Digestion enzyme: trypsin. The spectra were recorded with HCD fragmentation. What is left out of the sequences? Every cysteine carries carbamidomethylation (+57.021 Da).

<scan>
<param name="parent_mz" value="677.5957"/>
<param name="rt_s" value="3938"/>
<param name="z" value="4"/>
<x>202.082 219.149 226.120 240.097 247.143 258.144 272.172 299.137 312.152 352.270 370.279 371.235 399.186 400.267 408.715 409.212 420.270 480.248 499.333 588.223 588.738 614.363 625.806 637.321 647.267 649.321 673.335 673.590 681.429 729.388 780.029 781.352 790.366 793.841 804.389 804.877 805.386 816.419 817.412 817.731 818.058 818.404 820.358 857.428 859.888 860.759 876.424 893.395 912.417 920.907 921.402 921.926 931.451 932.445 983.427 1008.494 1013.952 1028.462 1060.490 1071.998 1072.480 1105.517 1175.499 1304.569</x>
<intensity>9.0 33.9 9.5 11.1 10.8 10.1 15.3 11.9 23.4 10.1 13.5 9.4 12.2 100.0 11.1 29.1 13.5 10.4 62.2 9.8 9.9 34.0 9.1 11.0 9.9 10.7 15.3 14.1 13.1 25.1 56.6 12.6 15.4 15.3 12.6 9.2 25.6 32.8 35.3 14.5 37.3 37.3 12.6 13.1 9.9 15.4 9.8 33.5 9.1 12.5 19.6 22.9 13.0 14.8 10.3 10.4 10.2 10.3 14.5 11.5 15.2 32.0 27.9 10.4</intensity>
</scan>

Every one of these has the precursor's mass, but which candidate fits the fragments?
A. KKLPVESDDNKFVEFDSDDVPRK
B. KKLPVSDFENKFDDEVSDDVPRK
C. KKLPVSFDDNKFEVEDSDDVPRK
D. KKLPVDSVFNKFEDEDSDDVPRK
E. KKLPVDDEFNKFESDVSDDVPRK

D

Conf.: high
Identified fragments: 400.27 y3+; 499.33 y4+; 780.03 y20+++; 818.06 y21+++ 13C; 614.36 y5+; 219.15 internal VF-CO; 816.42 y7+; 1175.50 y10+; 729.39 y6+; 921.40 y15++ 13C; 790.37 y13++; 673.34 precursor-NH3++++; 817.73 y21+++; 1060.49 y9+; 673.59 precursor-NH3++++ 13C; 370.28 b3+; 681.43 b6+; 931.45 y8+; 781.35 y13-H2O++; 920.91 y15++; 399.19 internal PVDS; 408.72 y7++; 247.14 internal VF; 1304.57 y11+; 1013.95 y17++; 352.27 b3-H2O+; 912.42 y15-NH3++